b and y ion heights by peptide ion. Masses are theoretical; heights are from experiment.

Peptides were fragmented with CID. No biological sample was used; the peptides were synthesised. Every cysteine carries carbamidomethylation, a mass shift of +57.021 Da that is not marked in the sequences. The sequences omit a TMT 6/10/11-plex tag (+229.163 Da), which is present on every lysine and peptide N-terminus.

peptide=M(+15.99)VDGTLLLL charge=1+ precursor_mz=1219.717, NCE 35
377.2056 | 0.030 = b_1
476.2740 | 0.110 = b_2
591.3010 | 0.590 = b_3
648.3224 | 0.020 = b_4
744.4502 | 0.010 = y_7
749.3701 | 0.090 = b_5
843.5186 | 0.050 = y_8
862.4542 | 0.230 = b_6
975.5382 | 0.670 = b_7
1088.6223 | 1.000 = b_8

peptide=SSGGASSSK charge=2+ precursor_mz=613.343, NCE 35
317.2022 | 0.430 = b_1
319.1895 | 0.010 = y_4(2+)
376.2757 | 0.690 = y_1
383.2188 | 0.020 = y_6(2+)
404.2343 | 0.360 = b_2
411.7296 | 0.030 = y_7(2+)
455.2456 | 0.030 = y_8(2+)
461.2557 | 0.350 = b_3
463.3078 | 0.540 = y_2
518.2772 | 0.370 = b_4
550.3398 | 0.680 = y_3
589.3143 | 0.900 = b_5
637.3718 | 0.800 = y_4
676.3463 | 0.410 = b_6
708.4089 | 0.310 = y_5
763.3784 | 0.320 = b_7
765.4304 | 0.420 = y_6
822.4518 | 0.890 = y_7
850.4104 | 0.300 = b_8
909.4839 | 1.000 = y_8

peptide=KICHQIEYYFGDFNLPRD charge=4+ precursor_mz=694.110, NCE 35
375.8916 | 0.020 = b_5(3+)
381.2007 | 0.010 = y_6(2+)
387.1987 | 0.230 = y_3
413.5863 | 0.030 = b_6(3+)
456.6005 | 0.120 = b_7(3+)
467.2249 | 0.010 = y_8(2+)
499.3045 | 0.030 = b_4(2+)
500.2827 | 0.070 = y_4
510.9550 | 0.350 = b_8(3+)
540.7591 | 0.070 = y_9(2+)
563.3338 | 0.020 = b_5(2+)
565.3094 | 0.390 = b_9(3+)
587.4281 | 0.020 = b_1
614.3256 | 0.290 = y_5
619.8758 | 0.050 = b_6(2+)
622.2908 | 0.040 = y_10(2+)
633.3394 | 0.170 = b_11(3+)
638.6321 | 0.290 = y_15(3+)
671.6816 | 0.440 = b_12(3+)
684.3971 | 0.050 = b_7(2+)
720.7045 | 0.050 = b_13(3+)
758.7188 | 0.360 = b_14(3+)
761.3940 | 0.070 = y_6
765.9288 | 0.220 = b_8(2+)
796.4135 | 1.000 = b_15(3+)
828.7644 | 0.020 = b_16(3+)
847.4604 | 0.370 = b_9(2+)
876.4210 | 0.060 = y_7
920.9946 | 0.090 = b_10(2+)
933.4424 | 0.190 = y_8
949.5054 | 0.030 = b_11(2+)
1007.0189 | 0.100 = b_12(2+)
1080.5109 | 0.080 = y_9
1137.5746 | 0.020 = b_14(2+)
1243.5742 | 0.010 = y_10

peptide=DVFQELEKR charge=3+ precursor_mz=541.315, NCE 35
175.1190 | 0.083 = y_1
266.6920 | 0.875 = y_2(2+)
331.2133 | 0.028 = y_3(2+)
345.1971 | 0.208 = b_1
387.7554 | 1.000 = y_4(2+)
444.2656 | 0.278 = b_2
452.2767 | 0.056 = y_5(2+)
516.3060 | 0.069 = y_6(2+)
589.8402 | 0.153 = y_7(2+)
591.3340 | 0.306 = b_3
639.3744 | 0.722 = y_8(2+)
661.4194 | 0.028 = y_3
719.3926 | 0.208 = b_4
724.4135 | 0.556 = b_8(2+)
774.5035 | 0.014 = y_4
848.4351 | 0.556 = b_5
903.5461 | 0.028 = y_5
961.5192 | 0.069 = b_6
1090.5618 | 0.236 = b_7

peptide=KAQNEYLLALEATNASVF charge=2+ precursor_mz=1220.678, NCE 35
587.4281 | 0.030 = b_1
638.3144 | 0.010 = y_6
658.4652 | 0.010 = b_2
745.4426 | 0.430 = b_9(2+)
786.5238 | 0.030 = b_3
801.9846 | 0.210 = b_10(2+)
838.3941 | 0.010 = y_8
866.5059 | 0.460 = b_11(2+)
900.5667 | 0.030 = b_4
902.0245 | 0.210 = b_12(2+)
951.4782 | 0.010 = y_9
952.5483 | 0.130 = b_13(2+)
1009.5698 | 0.160 = b_14(2+)
1022.5153 | 0.030 = y_10
1029.6094 | 0.070 = b_5
1045.0884 | 1.000 = b_15(2+)
1088.6044 | 0.090 = b_16(2+)
1138.1385 | 0.020 = b_17(2+)
1192.6726 | 0.060 = b_6
1305.7567 | 0.160 = b_7
1418.8408 | 0.240 = b_8
1489.8779 | 0.200 = b_9
1602.9619 | 0.140 = b_10
1732.0045 | 0.100 = b_11
1803.0416 | 0.050 = b_12
1904.0894 | 0.020 = b_13

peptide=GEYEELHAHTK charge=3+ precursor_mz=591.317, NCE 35
239.1653 | 0.010 = y_2(2+)
287.1917 | 0.020 = b_1
307.6948 | 0.080 = y_3(2+)
343.2133 | 0.070 = y_4(2+)
376.2757 | 0.390 = y_1
411.7428 | 0.180 = y_5(2+)
416.2343 | 0.060 = b_2
468.2849 | 0.520 = y_6(2+)
477.3234 | 0.670 = y_2
532.8062 | 0.140 = y_7(2+)
544.2665 | 1.000 = b_7(2+)
579.2976 | 0.540 = b_3
597.3275 | 0.090 = y_8(2+)
614.3823 | 0.870 = y_3
648.3145 | 0.110 = b_9(2+)
678.8591 | 0.080 = y_9(2+)
685.4194 | 0.490 = y_4
698.8384 | 0.120 = b_10(2+)
708.3402 | 0.180 = b_4
743.3804 | 0.020 = y_10(2+)
822.4783 | 0.070 = y_5
837.3828 | 0.540 = b_5
950.4669 | 0.710 = b_6
1087.5258 | 0.100 = b_7
1158.5629 | 0.080 = b_8

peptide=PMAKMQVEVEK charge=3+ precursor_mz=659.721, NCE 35
302.6970 | 0.030 = y_3(2+)
376.2757 | 0.350 = y_1
416.7525 | 0.020 = y_5(2+)
443.7829 | 0.280 = b_4(2+)
458.2635 | 0.090 = b_2
505.3183 | 0.230 = y_2
509.3031 | 0.270 = b_5(2+)
529.3006 | 0.090 = b_3
546.3021 | 0.070 = y_7(2+)
573.3324 | 1.000 = b_6(2+)
604.3867 | 0.410 = y_3
622.8666 | 0.320 = b_7(2+)
687.3879 | 0.810 = b_8(2+)
724.9310 | 0.130 = y_8(2+)
733.4293 | 0.450 = y_4
736.9221 | 0.350 = b_9(2+)
760.4495 | 0.260 = y_9(2+)
801.4434 | 0.410 = b_10(2+)
825.9698 | 0.180 = y_10(2+)
832.4977 | 0.370 = y_5
886.5585 | 0.030 = b_4
960.5563 | 0.110 = y_6
1017.5989 | 0.080 = b_5
1091.5968 | 0.110 = y_7
1145.6575 | 0.060 = b_6
1244.7260 | 0.020 = b_7
1373.7686 | 0.020 = b_8
1448.8547 | 0.020 = y_8
1472.8369 | 0.020 = b_9

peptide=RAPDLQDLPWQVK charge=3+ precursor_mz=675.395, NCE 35
229.1579 | 0.010 = b_2(2+)
335.1977 | 0.220 = b_4(2+)
376.2757 | 0.160 = y_1
386.2713 | 0.010 = b_1
391.7397 | 0.020 = b_5(2+)
395.2447 | 0.020 = y_4(2+)
443.7710 | 0.160 = y_5(2+)
455.7690 | 0.040 = b_6(2+)
457.3084 | 0.020 = b_2
475.3441 | 0.200 = y_2
500.3131 | 0.030 = y_6(2+)
513.2825 | 1.000 = b_7(2+)
569.8245 | 0.570 = b_8(2+)
603.4027 | 0.190 = y_3
618.3509 | 0.180 = b_9(2+)
669.3881 | 0.100 = b_4
711.3906 | 0.110 = b_10(2+)
775.4199 | 0.230 = b_11(2+)
782.4722 | 0.020 = b_5
789.4821 | 0.100 = y_4
824.9540 | 0.100 = b_12(2+)
886.5348 | 0.350 = y_5
910.5308 | 0.010 = b_6
999.6189 | 0.280 = y_6
1025.5577 | 0.070 = b_7
1138.6418 | 0.150 = b_8
1355.7885 | 0.040 = y_9

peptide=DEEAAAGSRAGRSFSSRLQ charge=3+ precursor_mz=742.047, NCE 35
345.1971 | 0.474 = b_1
416.2616 | 0.053 = y_3
474.2397 | 0.316 = b_2
503.2936 | 0.105 = y_4
519.2780 | 0.053 = y_9(2+)
554.7965 | 0.158 = y_10(2+)
558.7778 | 0.211 = b_9(2+)
590.3256 | 0.105 = y_5
594.2963 | 0.105 = b_10(2+)
603.2823 | 0.579 = b_3
622.8071 | 0.105 = b_11(2+)
632.8471 | 0.158 = y_11(2+)
674.3195 | 0.368 = b_4
676.3631 | 0.105 = y_12(2+)
700.8576 | 0.579 = b_12(2+)
704.8738 | 0.211 = y_13(2+)
745.3566 | 0.158 = b_5
775.9109 | 0.105 = y_15(2+)
811.4295 | 0.632 = y_16(2+)
816.3937 | 0.263 = b_6
817.9078 | 0.158 = b_14(2+)
824.4261 | 0.421 = y_7
861.4239 | 1.000 = b_15(2+)
873.4152 | 0.211 = b_7
875.9508 | 0.368 = y_17(2+)
904.9399 | 0.211 = b_16(2+)
940.4721 | 0.421 = y_18(2+)
960.4471 | 0.158 = b_8
980.5272 | 0.263 = y_8
982.9904 | 0.053 = b_17(2+)
1037.5487 | 0.053 = y_9
1039.5325 | 0.158 = b_18(2+)

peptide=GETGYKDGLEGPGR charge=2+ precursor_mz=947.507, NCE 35
329.1932 | 0.010 = y_3
386.2146 | 0.220 = y_4
416.2343 | 0.030 = b_2
515.2573 | 0.020 = y_5
517.2819 | 0.010 = b_3
605.3294 | 0.050 = b_7(2+)
685.3628 | 0.930 = y_7
689.3698 | 0.020 = y_11(2+)
690.3822 | 0.010 = b_9(2+)
737.3668 | 0.020 = b_5
739.8937 | 0.110 = y_12(2+)
754.9035 | 0.060 = b_10(2+)
783.4142 | 0.040 = b_11(2+)
800.3897 | 0.040 = y_8
860.4514 | 0.070 = b_13(2+)
1094.6246 | 0.040 = b_6
1157.6476 | 0.020 = y_9
1209.6516 | 1.000 = b_7
1320.7109 | 0.010 = y_10
1377.7324 | 0.030 = y_11
1379.7571 | 0.040 = b_9
1478.7800 | 0.040 = y_12
1508.7997 | 0.270 = b_10
1565.8212 | 0.020 = b_11
1719.8954 | 0.040 = b_13

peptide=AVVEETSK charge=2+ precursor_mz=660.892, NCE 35
301.2073 | 0.050 = b_1
376.2757 | 0.030 = y_1
400.2757 | 0.080 = b_2
463.3078 | 0.030 = y_2
499.3441 | 0.050 = b_3
564.3555 | 0.060 = y_3
628.3867 | 1.000 = b_4
693.3980 | 0.060 = y_4
757.4293 | 0.050 = b_5
822.4406 | 0.070 = y_5
858.4770 | 0.030 = b_6
921.5090 | 0.110 = y_6
945.5090 | 0.020 = b_7
1020.5775 | 0.070 = y_7

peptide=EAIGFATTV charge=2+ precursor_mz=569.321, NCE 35
219.1339 | 0.454 = y_2
320.1816 | 0.273 = y_3
391.2187 | 0.273 = y_4
430.2499 | 0.091 = b_2
538.2871 | 0.273 = y_5
543.3340 | 0.273 = b_3
595.3086 | 0.182 = y_6
747.4238 | 0.727 = b_5
818.4610 | 0.545 = b_6
919.5087 | 1.000 = b_7